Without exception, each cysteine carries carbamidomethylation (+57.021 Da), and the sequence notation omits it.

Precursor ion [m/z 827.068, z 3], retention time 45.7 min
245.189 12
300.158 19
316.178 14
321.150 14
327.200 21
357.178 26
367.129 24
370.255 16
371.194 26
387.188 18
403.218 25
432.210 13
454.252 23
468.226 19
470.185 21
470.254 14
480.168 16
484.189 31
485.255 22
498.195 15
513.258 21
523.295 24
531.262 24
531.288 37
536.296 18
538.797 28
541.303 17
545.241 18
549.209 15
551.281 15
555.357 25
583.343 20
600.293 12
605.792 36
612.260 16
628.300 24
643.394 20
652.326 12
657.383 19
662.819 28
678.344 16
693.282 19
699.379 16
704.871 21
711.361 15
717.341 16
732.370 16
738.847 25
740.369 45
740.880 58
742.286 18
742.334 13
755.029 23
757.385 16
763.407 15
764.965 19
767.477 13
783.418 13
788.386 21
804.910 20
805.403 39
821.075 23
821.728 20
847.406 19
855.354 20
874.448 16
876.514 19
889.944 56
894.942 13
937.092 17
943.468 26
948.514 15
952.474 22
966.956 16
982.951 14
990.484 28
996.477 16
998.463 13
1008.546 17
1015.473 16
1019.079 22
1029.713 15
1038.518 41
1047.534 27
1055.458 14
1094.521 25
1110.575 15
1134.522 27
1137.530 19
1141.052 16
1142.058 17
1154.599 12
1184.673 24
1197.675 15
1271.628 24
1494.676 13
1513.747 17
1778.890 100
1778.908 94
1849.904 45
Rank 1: QAWDEAGLEAALDLAHAADVEGAR 0.90
PTMs: none; Formula: C106H163N31O38; Cleavages seen: 10 of 23; Organism: Caulobacter vibrioides; Neutral mass: 2478.182 Da
Peak annotations:
y18 1778.91
y18 2+ 889.94
y19 1849.90
y15 2+ 740.37
y21-H2O 2+ 1038.52
y5 531.29
b4-NH3 484.19
y6-H2O 628.30
precursor-H2O 3+ 821.08
y14 2+ 704.87
y8 788.39
y16 2+ 804.91
b20-H2O 2+ 1015.47
y10 996.48
y7 717.34
y4 432.21

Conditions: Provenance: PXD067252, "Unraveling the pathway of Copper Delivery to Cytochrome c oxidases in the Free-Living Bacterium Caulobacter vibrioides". Biological source: Caulobacter vibrioides NA1000. The sample: strain: NA1000; material: whole cells. Proteolytic enzyme: trypsin. Instrument | timsTOF Pro.